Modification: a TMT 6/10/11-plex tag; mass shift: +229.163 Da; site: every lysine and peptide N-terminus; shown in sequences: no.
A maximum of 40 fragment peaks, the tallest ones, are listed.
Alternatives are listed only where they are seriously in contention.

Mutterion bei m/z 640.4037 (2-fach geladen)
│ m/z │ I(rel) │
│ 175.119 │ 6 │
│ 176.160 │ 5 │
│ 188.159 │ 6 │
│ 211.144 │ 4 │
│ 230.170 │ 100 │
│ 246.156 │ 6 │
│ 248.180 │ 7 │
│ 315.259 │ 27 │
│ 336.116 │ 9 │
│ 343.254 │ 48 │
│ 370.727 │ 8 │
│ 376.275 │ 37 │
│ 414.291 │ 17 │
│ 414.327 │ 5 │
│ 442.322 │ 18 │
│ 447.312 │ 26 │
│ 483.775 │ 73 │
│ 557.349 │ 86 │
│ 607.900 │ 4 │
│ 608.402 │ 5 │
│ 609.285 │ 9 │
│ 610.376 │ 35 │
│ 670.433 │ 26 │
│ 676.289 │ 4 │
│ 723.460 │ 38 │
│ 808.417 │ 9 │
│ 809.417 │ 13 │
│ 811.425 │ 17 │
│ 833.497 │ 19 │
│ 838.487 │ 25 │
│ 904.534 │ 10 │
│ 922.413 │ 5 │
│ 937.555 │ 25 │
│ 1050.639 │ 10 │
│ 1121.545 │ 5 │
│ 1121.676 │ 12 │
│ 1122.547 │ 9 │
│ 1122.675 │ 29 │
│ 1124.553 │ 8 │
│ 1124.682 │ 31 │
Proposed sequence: LVDIYAK - 99%
PTMs: only the fixed ones; Elemental formula: C55[13C]8H104N10[15N]2O15; Monoisotopic mass: 1278.7953 Da; Error: -1.9 ppm; Explained intensity: 63%; Bonds covered: 6 of 6; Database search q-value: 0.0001; From protein: LD22662p (SNF4Agamma, Q9VDD2); Protein positions: 1131-1137; Neutral mass: 1278.793 Da; Order not fixed by the main ion series: none
Peak assignments: 230.170 [cleaved tag]; 315.259 [a(1)]; 343.254 [b(1)]; 376.275 [y(1)]; 414.327 [a(2)]; 442.322 [b(2)]; 447.312 [y(2)]; 557.349 [b(3)]; 610.376 [y(3)]; 670.433 [b(4)]; 723.460 [y(4)]; 833.497 [b(5)]; 838.487 [y(5)]; 904.534 [b(6)]; 937.555 [y(6)]

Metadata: This sample is of Drosophila melanogaster origin. Recorded for this sample: run type: fraction series; strain: w1118; material: thorax (skeletal muscle), male; mixed conditions: age 1 week and 8 weeks; fraction: 6. Digestion enzyme: trypsin. Fragmentation: HCD; instrument: Orbitrap Fusion.